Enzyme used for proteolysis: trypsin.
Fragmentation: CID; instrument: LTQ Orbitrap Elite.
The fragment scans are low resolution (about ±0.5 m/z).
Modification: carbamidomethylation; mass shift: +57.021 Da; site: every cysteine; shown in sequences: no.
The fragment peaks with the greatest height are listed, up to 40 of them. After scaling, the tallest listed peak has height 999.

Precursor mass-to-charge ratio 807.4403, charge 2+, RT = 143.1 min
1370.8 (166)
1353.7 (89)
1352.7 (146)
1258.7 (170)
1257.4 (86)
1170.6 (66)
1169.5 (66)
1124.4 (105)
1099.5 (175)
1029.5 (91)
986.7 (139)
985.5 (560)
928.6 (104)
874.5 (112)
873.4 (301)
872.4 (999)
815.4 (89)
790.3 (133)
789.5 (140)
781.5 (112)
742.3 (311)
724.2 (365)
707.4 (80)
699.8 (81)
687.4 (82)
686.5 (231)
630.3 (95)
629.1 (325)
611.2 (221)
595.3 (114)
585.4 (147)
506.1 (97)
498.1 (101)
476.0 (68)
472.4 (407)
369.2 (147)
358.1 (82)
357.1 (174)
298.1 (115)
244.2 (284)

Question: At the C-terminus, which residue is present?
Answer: Lysine (K)

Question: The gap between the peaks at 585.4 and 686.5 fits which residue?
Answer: The gap comes to 101.1. The residue that fits is threonine (T), residue mass 101.0.

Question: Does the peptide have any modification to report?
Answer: None.

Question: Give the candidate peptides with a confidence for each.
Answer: ESVEAILGETLDLPK
Estimated confidence: almost certain, 99%
Alternatives: -

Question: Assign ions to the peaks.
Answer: 244.2 is y2 +PK | 357.1 is y3 +L | 472.4 is y4 +D | 585.4 is y5 +L | 686.5 is y6 +T | 815.4 is y7 +E | 872.4 is y8 +G | 985.5 is y9 +L | 1169.5 is y11 +AI | 699.8 is y13(2+) +VE | 629.1 is b6 | 742.3 is b7 +L | 928.6 is b9 +GE | 1029.5 is b10 +T | 1257.4 is b12 +LD | 1370.8 is b13 +L | 298.1 is b3-H2O | 498.1 is b5-H2O | 611.2 is b6-H2O | 781.5 is b8-H2O | 1124.4 is b11-H2O | 1352.7 is b13-H2O | 687.4 is y6 13C | 873.4 is y8 13C | 986.7 is y9 13C | 1353.7 is b13-H2O 13C

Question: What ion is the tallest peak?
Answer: The peak at m/z 872.4 is the ion y8, which here means the last 8 residues (GETLDLPK), charge 1+.

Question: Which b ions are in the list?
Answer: b6, b7, b9, b10, b12 and b13.